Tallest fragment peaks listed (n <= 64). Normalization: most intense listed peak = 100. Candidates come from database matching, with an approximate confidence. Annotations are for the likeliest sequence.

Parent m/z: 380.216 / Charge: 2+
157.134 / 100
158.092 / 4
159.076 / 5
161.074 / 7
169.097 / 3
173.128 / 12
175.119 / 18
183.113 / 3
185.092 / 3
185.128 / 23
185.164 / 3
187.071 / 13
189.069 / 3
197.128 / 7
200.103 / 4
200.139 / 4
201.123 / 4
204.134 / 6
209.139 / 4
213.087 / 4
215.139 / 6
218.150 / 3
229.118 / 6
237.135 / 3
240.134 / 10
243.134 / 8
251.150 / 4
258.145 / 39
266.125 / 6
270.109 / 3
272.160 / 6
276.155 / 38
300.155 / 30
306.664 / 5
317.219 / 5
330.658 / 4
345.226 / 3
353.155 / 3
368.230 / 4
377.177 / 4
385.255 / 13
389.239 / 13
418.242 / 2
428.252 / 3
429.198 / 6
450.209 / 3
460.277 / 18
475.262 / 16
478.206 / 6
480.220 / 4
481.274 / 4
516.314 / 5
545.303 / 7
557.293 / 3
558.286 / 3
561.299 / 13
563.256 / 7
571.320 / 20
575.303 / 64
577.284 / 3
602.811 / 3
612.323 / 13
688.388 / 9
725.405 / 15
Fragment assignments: 157.134 is a2 | 159.076 is int(DA-CO) | 185.128 is b2 | 187.071 is int(DA) | 201.123 is int(LD-CO) | 215.139 is int(IE-CO) | 229.118 is int(LD) | 243.134 is int(IE) | 258.145 is y2-H2O | 272.160 is a3 | 276.155 is y2 | 300.155 is b3 | 389.239 is y3 | 429.198 is int(DAIE) | 460.277 is y4 | 557.293 is y5-H2O | 575.303 is y5 | 688.388 is y6
Rank 1: ALDAIEK, probability 65%; alternatively ALDALEK, probability 30%
The I/L forms fit the peaks equally well.
Measured neutral mass: 758.417 Da

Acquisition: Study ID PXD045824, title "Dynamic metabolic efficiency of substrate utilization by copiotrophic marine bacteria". Organisms in this study: Alteromonas macleodii and Ruegeria pomeroyi DSS-3. Sample conditions: strain: DSS-3; material: cells; medium: acetate. enzyme=trypsin. Which instrument? Orbitrap Fusion.